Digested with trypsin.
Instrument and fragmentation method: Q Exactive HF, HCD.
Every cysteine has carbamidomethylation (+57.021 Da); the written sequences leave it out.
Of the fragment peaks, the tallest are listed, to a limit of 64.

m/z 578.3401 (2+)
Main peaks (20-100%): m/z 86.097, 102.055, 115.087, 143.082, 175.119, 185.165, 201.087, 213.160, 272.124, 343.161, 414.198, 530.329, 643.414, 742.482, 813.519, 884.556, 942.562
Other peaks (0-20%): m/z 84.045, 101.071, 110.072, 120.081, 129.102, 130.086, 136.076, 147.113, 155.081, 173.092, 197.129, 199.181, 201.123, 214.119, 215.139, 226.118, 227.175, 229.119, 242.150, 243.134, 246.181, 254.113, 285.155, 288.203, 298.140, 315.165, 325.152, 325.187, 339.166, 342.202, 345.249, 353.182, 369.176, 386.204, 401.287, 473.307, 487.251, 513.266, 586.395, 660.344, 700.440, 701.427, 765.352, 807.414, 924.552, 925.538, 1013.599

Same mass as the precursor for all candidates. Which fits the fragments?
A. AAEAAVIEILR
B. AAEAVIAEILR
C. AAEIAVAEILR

Choice A, AAEAAVIEILR.

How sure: very high, 99%
Matched peaks: {"175.119": "y1", "288.203": "y2", "401.287": "y3", "530.329": "y4", "643.414": "y5", "742.482": "y6", "813.519": "y7", "884.556": "y8", "1013.599": "y9", "143.082": "b2", "272.124": "b3", "343.161": "b4", "414.198": "b5", "513.266": "b6", "254.113": "b3-H2O", "325.152": "b4-H2O", "115.087": "a2", "315.165": "a4", "386.204": "a5", "173.092": "int(AE-CO)", "199.181": "int(IL-CO)", "201.087": "int(AE)", "215.139": "int(IE-CO)", "227.175": "int(IL)", "242.150": "int(AAV)", "243.134": "int(IE)", "84.045": "imm. E-H2O", "86.097": "imm. L/I", "102.055": "imm. E"}
Further peaks fit a co-eluting peptide: LVELNLQVVK [z=2] - y1 147.113, b2 213.160, y2 246.181, b3 342.202, y3 345.249, y4 473.307, y5 586.395, y6 700.440, y8 942.562